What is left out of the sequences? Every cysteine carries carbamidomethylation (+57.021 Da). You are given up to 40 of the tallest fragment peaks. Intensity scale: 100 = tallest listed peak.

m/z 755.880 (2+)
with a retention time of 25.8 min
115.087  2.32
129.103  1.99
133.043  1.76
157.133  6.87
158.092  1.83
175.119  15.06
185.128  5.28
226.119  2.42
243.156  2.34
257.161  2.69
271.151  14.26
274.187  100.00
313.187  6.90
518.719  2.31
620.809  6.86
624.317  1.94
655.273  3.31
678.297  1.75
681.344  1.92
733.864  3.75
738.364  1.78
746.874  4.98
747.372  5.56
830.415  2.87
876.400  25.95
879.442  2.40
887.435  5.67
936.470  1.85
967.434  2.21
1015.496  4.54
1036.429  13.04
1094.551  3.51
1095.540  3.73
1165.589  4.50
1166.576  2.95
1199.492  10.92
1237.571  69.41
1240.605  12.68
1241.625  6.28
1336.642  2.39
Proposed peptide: GGRPQGAGPTGWDVR, near certain, 99%
Formula: C64H99N23O20; Theoretical neutral mass: 1509.7437 Da; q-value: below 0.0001; Measured neutral mass: 1509.745 Da; Residues whose order the peaks leave open: G1-R3, P4-Q5, G6-A7, P9-T10, W12-D13
Ions assigned:
115.087  2.32 = none
129.103  1.99 = none
133.043  1.76 = none
157.133  6.87 = none
158.092  1.83 = y1-NH3
175.119  15.06 = y1
185.128  5.28 = none
226.119  2.42 = PQ internal
243.156  2.34 = a3
257.161  2.69 = y2-NH3
271.151  14.26 = b3
274.187  100.00 = y2
313.187  6.90 = none
518.719  2.31 = none
620.809  6.86 = y12++
624.317  1.94 = b7
655.273  3.31 = none
678.297  1.75 = none
681.344  1.92 = b8
733.864  3.75 = none
738.364  1.78 = none
746.874  4.98 = precursor-H2O++
747.372  5.56 = precursor-NH3++
830.415  2.87 = y7
876.400  25.95 = none
879.442  2.40 = b10
887.435  5.67 = y8
936.470  1.85 = b11
967.434  2.21 = none
1015.496  4.54 = y10
1036.429  13.04 = none
1094.551  3.51 = none
1095.540  3.73 = none
1165.589  4.50 = none
1166.576  2.95 = none
1199.492  10.92 = none
1237.571  69.41 = b13
1240.605  12.68 = y12
1241.625  6.28 = none
1336.642  2.39 = b14

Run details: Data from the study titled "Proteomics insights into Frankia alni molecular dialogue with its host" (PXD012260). The sample derives from Frankia alni ACN14a. Conditions of this sample: strain: ACN14a. The protein sample was treated with trypsin for digestion. Acquired on Q Exactive.